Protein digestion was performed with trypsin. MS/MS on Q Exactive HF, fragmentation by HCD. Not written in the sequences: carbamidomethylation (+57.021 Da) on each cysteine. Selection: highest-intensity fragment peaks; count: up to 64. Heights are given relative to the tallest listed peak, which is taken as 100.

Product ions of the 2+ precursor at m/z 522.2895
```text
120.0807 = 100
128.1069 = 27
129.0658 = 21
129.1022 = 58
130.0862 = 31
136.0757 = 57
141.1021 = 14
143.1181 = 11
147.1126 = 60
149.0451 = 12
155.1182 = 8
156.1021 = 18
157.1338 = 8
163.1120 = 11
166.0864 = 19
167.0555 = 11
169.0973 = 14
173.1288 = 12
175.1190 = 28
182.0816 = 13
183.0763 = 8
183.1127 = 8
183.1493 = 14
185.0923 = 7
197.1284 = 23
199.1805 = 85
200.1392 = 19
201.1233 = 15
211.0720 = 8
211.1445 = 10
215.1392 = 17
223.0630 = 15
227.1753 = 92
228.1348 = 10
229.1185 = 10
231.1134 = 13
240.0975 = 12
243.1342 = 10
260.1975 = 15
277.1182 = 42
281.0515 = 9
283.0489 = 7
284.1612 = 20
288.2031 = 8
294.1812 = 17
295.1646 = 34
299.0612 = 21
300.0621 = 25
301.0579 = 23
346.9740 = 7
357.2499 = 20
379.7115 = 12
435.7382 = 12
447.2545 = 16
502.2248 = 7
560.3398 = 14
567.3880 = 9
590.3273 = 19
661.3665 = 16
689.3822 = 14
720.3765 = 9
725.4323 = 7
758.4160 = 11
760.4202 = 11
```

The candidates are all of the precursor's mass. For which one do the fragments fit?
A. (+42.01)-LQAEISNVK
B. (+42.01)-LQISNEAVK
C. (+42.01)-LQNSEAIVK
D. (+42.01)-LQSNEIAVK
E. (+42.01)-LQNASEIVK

(A)

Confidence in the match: strong
Identified fragments: 128.1069 -> a1 | 129.1022 -> y1-H2O | 130.0862 -> y1-NH3 | 147.1126 -> y1 | 156.1021 -> b1 | 284.1612 -> b2 | 435.7382 -> y8-H2O++ | 447.2545 -> y4 | 560.3398 -> y5 | 689.3822 -> y6 | 760.4202 -> y7